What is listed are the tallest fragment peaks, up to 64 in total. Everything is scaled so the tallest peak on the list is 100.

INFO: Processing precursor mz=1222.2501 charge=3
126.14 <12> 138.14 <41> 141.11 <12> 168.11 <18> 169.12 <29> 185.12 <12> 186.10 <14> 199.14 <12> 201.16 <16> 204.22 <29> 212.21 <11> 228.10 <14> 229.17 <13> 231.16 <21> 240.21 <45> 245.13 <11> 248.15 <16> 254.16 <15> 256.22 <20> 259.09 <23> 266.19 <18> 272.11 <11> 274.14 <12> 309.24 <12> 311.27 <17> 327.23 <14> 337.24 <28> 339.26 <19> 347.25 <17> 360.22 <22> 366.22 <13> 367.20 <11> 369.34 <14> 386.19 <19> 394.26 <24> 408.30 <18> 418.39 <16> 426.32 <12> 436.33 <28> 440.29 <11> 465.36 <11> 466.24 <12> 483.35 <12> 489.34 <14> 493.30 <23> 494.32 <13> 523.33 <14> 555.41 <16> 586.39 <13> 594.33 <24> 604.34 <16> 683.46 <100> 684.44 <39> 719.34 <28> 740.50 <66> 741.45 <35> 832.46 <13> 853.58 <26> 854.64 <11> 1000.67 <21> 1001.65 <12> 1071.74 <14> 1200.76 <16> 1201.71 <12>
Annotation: nothing assigned
Peptide call: none found

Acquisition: Organism: Mus musculus. The instrument in this experiment was Orbitrap Fusion Lumos. The fragment scans are low resolution (about ±0.5 m/z).